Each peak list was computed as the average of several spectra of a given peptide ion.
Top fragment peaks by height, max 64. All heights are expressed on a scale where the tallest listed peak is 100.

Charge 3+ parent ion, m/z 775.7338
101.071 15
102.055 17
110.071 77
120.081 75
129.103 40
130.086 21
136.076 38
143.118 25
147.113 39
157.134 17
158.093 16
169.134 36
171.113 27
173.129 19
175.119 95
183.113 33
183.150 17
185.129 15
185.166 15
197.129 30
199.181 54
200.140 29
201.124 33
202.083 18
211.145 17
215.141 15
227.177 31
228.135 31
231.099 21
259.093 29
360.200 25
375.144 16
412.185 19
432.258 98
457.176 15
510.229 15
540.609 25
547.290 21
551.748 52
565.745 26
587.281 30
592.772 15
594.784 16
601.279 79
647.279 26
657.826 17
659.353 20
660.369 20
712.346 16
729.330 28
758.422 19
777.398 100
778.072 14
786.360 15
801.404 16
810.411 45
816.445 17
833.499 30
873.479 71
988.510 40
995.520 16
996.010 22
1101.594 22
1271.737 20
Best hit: QVCNLADPVGQVIDGGVLDSGLR (90%)
From protein: Gamma-glutamyl phosphate reductase (proA, P07004); Order not fixed by the main ion series: Q1-V2, C3-V12, G15-V17, S20-L22
Fragment matches:
101.071 15 a1
102.055 17 ?
110.071 77 ?
120.081 75 ?
129.103 40 ?
130.086 21 ?
136.076 38 ?
143.118 25 ?
147.113 39 ?
157.134 17 ?
158.093 16 y1-NH3
169.134 36 ?
171.113 27 ?
173.129 19 ?
175.119 95 y1
183.113 33 ?
183.150 17 ?
185.129 15 ?
185.166 15 ?
197.129 30 ?
199.181 54 ?
200.140 29 a2
201.124 33 ?
202.083 18 ?
211.145 17 ?
215.141 15 ?
227.177 31 ?
228.135 31 b2
231.099 21 ?
259.093 29 ?
360.200 25 ?
375.144 16 ?
412.185 19 ?
432.258 98 y4
457.176 15 ?
510.229 15 ?
540.609 25 ?
547.290 21 y5
551.748 52 ?
565.745 26 ?
587.281 30 ?
592.772 15 ?
594.784 16 ?
601.279 79 ?
647.279 26 ?
657.826 17 ?
659.353 20 ?
660.369 20 y6
712.346 16 ?
729.330 28 ?
758.422 19 ?
777.398 100 ?
778.072 14 ?
786.360 15 ?
801.404 16 ?
810.411 45 ?
816.445 17 ?
833.499 30 ?
873.479 71 y9
988.510 40 y10
995.520 16 ?
996.010 22 ?
1101.594 22 y11
1271.737 20 ?

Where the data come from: The material is from Escherichia coli. Fragmented by HCD.